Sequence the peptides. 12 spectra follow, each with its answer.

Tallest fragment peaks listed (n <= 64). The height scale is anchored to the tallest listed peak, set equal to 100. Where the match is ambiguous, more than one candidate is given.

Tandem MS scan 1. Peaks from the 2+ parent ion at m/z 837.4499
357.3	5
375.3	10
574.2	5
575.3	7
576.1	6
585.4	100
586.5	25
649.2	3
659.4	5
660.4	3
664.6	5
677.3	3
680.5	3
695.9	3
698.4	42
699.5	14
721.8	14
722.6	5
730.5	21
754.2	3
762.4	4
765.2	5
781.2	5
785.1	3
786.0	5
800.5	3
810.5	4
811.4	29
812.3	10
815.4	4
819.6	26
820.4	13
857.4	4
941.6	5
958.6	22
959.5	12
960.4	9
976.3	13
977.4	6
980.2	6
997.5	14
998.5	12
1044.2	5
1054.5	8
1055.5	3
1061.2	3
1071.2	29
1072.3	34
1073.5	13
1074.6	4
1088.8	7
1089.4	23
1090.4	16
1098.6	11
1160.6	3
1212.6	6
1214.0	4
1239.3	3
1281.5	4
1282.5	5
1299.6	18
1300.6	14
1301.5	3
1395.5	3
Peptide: LTC(+57.02)SNTWLLPILDK
Assignment confidence: secure
Not ruled out: none found
Error: -0.3 ppm; Intensity explained: 59%; Protein match: Nodulin-like (Os01g0957900, A0A0P0VD32); Organism: Oryza sativa; Neutral mass: 1672.885 Da; Order not fixed by the main ion series: L1-T2, C3-S4, P10-K14
Assignments: 585.4 y5, 698.4 y6, 1072.3 b9-NH3, 811.4 y7, 586.5 y5+i, 1089.4 b9, 730.5 y12(2+), 1299.6 y11 or b11, 1090.4 b9+i, 997.5 y8, 699.5 y6+i, 1073.5 b9-NH3+i, 976.3 b8, 1098.6 y9, 375.3 y3 or b3, 812.3 y7+i, 977.4 b8+i, 1212.6 y10, 680.5 y6-H2O, 677.3 b6, 1395.5 b12-NH3, 649.2 a6

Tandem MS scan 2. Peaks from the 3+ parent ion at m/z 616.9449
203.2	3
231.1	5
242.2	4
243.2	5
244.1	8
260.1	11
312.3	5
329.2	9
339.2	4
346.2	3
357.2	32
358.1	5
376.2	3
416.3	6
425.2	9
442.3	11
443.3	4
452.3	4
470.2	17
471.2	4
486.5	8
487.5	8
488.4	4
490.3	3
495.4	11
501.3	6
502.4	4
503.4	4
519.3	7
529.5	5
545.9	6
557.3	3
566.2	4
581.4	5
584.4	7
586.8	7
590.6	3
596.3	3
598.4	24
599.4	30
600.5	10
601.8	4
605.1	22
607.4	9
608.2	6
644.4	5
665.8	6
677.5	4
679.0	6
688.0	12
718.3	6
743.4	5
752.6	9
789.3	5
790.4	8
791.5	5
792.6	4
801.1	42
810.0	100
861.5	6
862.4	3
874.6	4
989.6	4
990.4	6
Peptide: TEDESRPLEDGTGEASR
Assignment confidence: secure
Not ruled out: none found
Error: -0.2 ppm; Intensity explained: 39%; Neutral mass: 1847.813 Da; Order not fixed by the main ion series: P7-D10, G11-T12, G13-R17
Assignments: 810.0 y15(2+), 801.1 y15-H2O(2+), 688.0 y13(2+), 260.1 y5(2+), 752.6 y14(2+), 244.1 y2-H2O, 519.3 y5, 586.8 b10(2+), 665.8 b12(2+), 718.3 b6, 231.1 b2, 644.4 y12(2+), 874.6 y16(2+), 566.2 y11(2+), 203.2 a2, 346.2 b3

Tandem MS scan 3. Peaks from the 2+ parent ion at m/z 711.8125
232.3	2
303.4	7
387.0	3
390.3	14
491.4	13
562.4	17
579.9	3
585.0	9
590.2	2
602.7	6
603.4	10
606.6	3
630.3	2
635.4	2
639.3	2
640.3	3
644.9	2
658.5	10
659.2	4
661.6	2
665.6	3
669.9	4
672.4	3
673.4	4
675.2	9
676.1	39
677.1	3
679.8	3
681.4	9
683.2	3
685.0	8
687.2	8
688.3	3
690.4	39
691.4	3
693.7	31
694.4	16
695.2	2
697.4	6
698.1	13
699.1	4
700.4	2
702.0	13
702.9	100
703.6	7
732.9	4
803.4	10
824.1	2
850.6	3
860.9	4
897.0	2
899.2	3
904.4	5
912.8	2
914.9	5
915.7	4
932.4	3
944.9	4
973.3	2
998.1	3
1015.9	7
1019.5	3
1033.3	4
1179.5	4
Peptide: QDC(+57.02)DTIQATSAGR
Assignment confidence: secure
Not ruled out: none found
Error: -7.1 ppm; Intensity explained: 44%; Neutral mass: 1421.610 Da; Order not fixed by the main ion series: Q1-D2, D4-T5, G12-R13
Assignments: 702.9 prec-H2O(2+), 690.4 y7, 562.4 y6, 390.3 y4, 491.4 y5, 803.4 y8, 603.4 b5-NH3, 303.4 y3, 673.4 y7-NH3, 1179.5 y11, 932.4 b8, 691.4 y7+i, 672.4 y7-H2O, 1019.5 y10, 232.3 y2

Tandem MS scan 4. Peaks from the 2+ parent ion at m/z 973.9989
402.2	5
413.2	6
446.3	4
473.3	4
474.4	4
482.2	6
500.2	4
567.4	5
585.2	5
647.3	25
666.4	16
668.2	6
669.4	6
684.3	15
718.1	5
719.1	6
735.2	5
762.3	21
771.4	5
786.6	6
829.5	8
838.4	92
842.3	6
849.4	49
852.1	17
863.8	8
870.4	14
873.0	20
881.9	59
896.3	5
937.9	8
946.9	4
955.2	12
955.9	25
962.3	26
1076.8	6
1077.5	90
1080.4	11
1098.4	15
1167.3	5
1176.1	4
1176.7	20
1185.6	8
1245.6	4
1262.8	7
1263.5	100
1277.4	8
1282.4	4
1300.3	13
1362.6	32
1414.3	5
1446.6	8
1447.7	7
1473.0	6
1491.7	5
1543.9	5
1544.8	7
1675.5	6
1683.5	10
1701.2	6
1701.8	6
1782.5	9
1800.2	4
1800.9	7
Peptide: LASPSEVSVDLSDGGSTVVK
Assignment confidence: secure
Not ruled out: none found
Error: -0.6 ppm; Intensity explained: 73%; Protein match: Dihydrolipoyl dehydrogenase (Os01g0328700, A0A9K3Y894); Organism: Oryza sativa; Neutral mass: 1945.983 Da; Order not fixed by the main ion series: L1-A2, P4-S5, G14-S16, T17-V18
Assignments: 1263.5 y13, 838.4 y17(2+), 1077.5 y11, 881.9 y18(2+), 849.4 y9, 1362.6 y14, 962.3 y10, 647.3 y7, 762.3 y8, 873.0 y18-H2O(2+), 1176.7 y12, 666.4 b7-H2O, 1098.4 b11, 684.3 b7, 870.4 b9, 1300.3 b13, 1080.4 b11-H2O, 1683.5 b18-H2O, 1185.6 b12, 1800.9 b19, 842.3 a9, 1701.8 b18, 1491.7 y15, 567.4 b6-H2O, 585.2 b6, 771.4 b8, 1245.6 y13-H2O, 446.3 y4

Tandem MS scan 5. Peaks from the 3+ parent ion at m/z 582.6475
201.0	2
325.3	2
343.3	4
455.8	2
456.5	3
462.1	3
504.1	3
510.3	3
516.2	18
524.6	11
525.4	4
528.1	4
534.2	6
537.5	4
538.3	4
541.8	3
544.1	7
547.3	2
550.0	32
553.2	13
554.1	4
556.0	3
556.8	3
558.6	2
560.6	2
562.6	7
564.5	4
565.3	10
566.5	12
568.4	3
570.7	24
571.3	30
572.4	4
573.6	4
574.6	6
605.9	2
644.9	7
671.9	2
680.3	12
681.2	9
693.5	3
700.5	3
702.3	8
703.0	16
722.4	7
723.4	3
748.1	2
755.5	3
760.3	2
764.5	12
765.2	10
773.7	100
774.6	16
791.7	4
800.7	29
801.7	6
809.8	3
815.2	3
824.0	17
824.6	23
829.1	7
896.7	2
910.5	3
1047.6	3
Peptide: VTGEAIKHSTGQGHPVK
Assignment confidence: secure
Not ruled out: none found
Error: -0.8 ppm; Intensity explained: 58%; Neutral mass: 1744.921 Da; Order not fixed by the main ion series: G3-E4, S9-T10, G11-Q12, G13-H14, P15-V16
Assignments: 773.7 y15(2+), 550.0 y16(3+), 571.3 b6, 800.7 b16(2+), 516.2 y15(3+), 824.0 y16(2+), 553.2 b6-H2O, 680.3 y13(2+), 764.5 y15-H2O(2+), 524.6 y10(2+), 702.3 b14(2+), 644.9 y12(2+), 722.4 y7, 343.3 y3, 554.1 b6-H2O+i, 537.5 y5, 572.4 b6+i, 723.4 y7+i, 1047.6 y10, 910.5 y9, 455.8 y9(2+), 201.0 b2

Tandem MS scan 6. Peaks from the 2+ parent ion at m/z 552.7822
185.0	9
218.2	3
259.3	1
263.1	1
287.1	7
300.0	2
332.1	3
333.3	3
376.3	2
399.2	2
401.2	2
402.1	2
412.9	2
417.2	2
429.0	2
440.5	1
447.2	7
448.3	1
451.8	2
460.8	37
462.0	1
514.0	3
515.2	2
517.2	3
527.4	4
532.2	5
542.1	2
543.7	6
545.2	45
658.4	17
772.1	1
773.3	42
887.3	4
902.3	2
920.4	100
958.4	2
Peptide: ALFDLPDDAK
Assignment confidence: secure
Not ruled out: none found
Error: -0.0 ppm; Intensity explained: 87%; Neutral mass: 1103.550 Da; Order not fixed by the main ion series: P6-D8
Assignments: 920.4 y8, 545.2 y5, 773.3 y7, 460.8 y8(2+), 658.4 y6, 185.0 b2, 447.2 b4, 543.7 prec-H2O(2+), 532.2 a5, 887.3 b8, 218.2 y2, 517.2 y9(2+), 332.1 b3, 429.0 b4-H2O, 958.4 b9, 902.3 y8-H2O

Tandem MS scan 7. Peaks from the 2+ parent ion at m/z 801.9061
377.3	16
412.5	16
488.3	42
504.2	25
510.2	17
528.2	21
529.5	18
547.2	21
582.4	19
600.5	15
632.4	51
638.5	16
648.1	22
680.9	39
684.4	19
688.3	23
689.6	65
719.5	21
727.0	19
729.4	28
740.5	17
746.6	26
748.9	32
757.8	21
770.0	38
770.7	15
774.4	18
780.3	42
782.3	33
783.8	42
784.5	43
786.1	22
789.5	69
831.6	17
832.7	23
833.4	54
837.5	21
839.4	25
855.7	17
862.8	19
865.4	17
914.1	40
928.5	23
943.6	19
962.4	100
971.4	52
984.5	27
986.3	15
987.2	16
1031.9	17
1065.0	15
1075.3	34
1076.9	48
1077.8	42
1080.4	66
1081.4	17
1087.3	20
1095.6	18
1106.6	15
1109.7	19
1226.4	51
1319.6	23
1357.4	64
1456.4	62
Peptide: GILDEIESGGPSAMVK
Assignment confidence: secure
Not ruled out: none found
Error: +0.4 ppm; Intensity explained: 32%; Neutral mass: 1601.798 Da; Order not fixed by the main ion series: G1-L3, D4-E5, S8-G9, P11-A13
Assignments: 962.4 y10, 1357.4 b14, 1456.4 b15, 833.4 y9, 971.4 b10, 1226.4 b13, 632.4 y6, 914.1 b9, 1075.3 y11, 839.4 b8-H2O, 1319.6 y13, 528.2 b5, 510.2 b5-H2O, 377.3 y3

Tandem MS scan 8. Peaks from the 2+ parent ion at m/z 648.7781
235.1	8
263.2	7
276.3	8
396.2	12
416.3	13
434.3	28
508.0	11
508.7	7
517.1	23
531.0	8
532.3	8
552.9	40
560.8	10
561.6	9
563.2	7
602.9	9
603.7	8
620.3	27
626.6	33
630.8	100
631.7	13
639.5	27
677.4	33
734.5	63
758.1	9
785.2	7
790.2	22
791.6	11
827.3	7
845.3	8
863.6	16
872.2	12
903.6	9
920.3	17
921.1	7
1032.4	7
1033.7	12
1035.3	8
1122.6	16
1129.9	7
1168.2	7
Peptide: SSSDWGGWGTEK
Assignment confidence: secure
Not ruled out: none found
Error: -0.2 ppm; Intensity explained: 39%; Protein match: DNA-directed RNA polymerase subunit (OsJ_05410, B9F2S6); Organism: Oryza sativa; Neutral mass: 1295.542 Da; Order not fixed by the main ion series: S3-W5, G7-W8, G9-T10, E11-K12
Assignments: 734.5 y7, 552.9 y10-H2O(2+), 677.4 y6, 434.3 y4, 620.3 b6 or y5, 920.3 b9 or y8, 1122.6 y10, 416.3 y4-H2O, 903.6 y8-NH3, 276.3 y2, 845.3 b8-H2O, 563.2 b5

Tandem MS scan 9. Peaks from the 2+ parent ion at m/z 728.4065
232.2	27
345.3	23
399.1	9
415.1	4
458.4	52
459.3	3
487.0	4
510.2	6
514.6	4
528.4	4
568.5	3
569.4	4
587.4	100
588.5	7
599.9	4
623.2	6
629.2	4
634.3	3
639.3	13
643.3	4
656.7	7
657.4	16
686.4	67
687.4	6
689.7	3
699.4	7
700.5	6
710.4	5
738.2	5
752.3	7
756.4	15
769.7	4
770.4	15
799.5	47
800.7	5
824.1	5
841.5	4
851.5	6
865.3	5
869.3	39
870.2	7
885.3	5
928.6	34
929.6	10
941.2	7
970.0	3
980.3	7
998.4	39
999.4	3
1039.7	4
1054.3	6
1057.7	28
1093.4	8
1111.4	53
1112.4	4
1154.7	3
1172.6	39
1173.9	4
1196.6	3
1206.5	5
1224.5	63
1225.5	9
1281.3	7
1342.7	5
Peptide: LGIDEELVELLGR
Assignment confidence: secure
Not ruled out: none found
Error: +0.3 ppm; Intensity explained: 59%; Neutral mass: 1454.798 Da; Order not fixed by the main ion series: G12-R13
Assignments: 587.4 y5, 686.4 y6, 458.4 y4, 799.5 y7, 1172.6 y10, 928.6 y8, 1057.7 y9, 232.2 y2, 345.3 y3, 657.4 b6, 770.4 b7, 639.3 b6-H2O, 929.6 y8+i, 399.1 b4, 588.5 y5+i, 687.4 y6+i, 851.5 b8-H2O, 510.2 b5-H2O, 1342.7 y12, 800.7 y7+i, 643.3 y11(2+), 569.4 y5-H2O, 1039.7 y9-H2O, 841.5 a8, 528.4 b5, 459.3 y4+i, 1154.7 y10-H2O

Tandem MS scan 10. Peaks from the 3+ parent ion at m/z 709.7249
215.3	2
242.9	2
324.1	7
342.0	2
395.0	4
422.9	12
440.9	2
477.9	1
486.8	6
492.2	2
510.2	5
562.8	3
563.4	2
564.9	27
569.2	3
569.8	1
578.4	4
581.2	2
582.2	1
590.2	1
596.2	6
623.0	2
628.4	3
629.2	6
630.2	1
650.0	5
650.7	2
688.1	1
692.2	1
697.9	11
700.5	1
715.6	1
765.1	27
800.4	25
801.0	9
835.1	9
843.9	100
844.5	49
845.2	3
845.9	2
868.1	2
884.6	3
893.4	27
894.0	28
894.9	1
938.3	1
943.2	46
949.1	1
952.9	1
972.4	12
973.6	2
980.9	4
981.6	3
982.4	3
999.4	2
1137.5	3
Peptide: EIVVSADDGIRPGTSLAVLSK
Assignment confidence: probable
Not ruled out: none found
Error: -2.5 ppm; Intensity explained: 63%; Protein match: acetyl-CoA C-acyltransferase (Os10g0457600, A3C5F4); Organism: Oryza sativa; Neutral mass: 2126.153 Da; Order not fixed by the main ion series: E1-I2, S5-A6, G9-I10, P12-K21
Assignments: 843.9 y17(2+), 943.2 y19(2+), 564.9 y11(2+), 765.1 y15(2+), 893.4 y18(2+), 800.4 y16(2+) or y8-H2O, 972.4 y10, 835.1 y17-H2O(2+), 324.1 b3-H2O, 596.2 y18(3+), 629.2 y19(3+), 486.8 y10(2+), 650.0 y13(2+), 578.4 b11(2+), 981.6 b10-H2O, 884.6 y18-H2O(2+)

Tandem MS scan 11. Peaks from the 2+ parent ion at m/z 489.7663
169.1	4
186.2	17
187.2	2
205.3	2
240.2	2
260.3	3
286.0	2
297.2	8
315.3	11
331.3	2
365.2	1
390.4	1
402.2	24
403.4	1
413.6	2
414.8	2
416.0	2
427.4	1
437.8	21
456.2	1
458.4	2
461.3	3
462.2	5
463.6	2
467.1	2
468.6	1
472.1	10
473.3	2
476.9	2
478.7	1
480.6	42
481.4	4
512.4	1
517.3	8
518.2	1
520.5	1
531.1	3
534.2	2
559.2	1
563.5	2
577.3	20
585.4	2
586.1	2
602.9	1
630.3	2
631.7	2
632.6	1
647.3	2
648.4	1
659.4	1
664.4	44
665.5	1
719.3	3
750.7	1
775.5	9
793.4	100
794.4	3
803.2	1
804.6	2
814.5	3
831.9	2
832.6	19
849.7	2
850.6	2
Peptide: GKEFDAAIK
Assignment confidence: secure
Not ruled out: none found
Error: -0.2 ppm; Intensity explained: 77%; Protein match: Phosphoserine aminotransferase (OJ1134F05.4, A3AEA3); Organism: Oryza sativa; Neutral mass: 977.518 Da; Order not fixed by the main ion series: none
Assignments: 793.4 y7, 664.4 y6, 480.6 prec-H2O(2+), 402.2 y4, 577.3 b5, 832.6 b8, 186.2 b2, 315.3 b3, 775.5 y7-H2O, 517.3 y5, 297.2 b3-H2O, 462.2 b4, 169.1 b2-NH3, 461.3 y8(2+), 260.3 y2, 719.3 b7, 814.5 b8-H2O, 794.4 y7+i, 630.3 b6-H2O, 331.3 y3, 665.5 y6+i, 403.4 y4+i, 518.2 y5+i

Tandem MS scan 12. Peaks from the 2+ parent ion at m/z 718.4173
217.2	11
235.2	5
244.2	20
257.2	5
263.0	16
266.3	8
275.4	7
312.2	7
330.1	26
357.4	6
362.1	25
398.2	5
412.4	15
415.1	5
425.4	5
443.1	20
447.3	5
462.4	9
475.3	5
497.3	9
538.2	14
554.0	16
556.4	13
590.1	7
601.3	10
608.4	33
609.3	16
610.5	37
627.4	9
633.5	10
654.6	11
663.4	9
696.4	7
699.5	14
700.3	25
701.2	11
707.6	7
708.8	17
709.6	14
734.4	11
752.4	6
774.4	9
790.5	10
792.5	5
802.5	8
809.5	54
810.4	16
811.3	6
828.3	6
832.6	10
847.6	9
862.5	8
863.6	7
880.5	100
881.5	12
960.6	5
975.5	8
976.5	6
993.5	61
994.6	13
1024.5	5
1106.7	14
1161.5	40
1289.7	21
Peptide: SELLLASNPVHKK
Assignment confidence: secure
Not ruled out: none found
Error: +0.4 ppm; Intensity explained: 65%; Neutral mass: 1434.820 Da; Order not fixed by the main ion series: S1-E2, P9-V10
Assignments: 880.5 y8, 993.5 y9, 809.5 y7, 1161.5 b11, 610.5 y11(2+), 608.4 y5, 330.1 b3, 362.1 y6(2+), 1289.7 b12, 443.1 b4, 554.0 y10(2+), 412.4 y3, 538.2 b5-H2O, 1106.7 y10, 556.4 b5, 994.6 y9+i, 881.5 y8+i, 217.2 b2, 627.4 b6, 497.3 y9(2+), 975.5 y9-H2O, 862.5 y8-H2O, 312.2 b3-H2O, 275.4 y2, 696.4 b7-H2O, 828.3 b8, 792.5 y7-NH3, 1024.5 b10, 257.2 y2-H2O, 425.4 b4-H2O, 415.1 a4

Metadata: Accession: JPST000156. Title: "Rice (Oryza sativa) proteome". Sample from Oryza sativa. Digestion of the proteins employed trypsin. The peptides were measured on LTQ Orbitrap. Fragment m/z values are accurate only to about 0.5.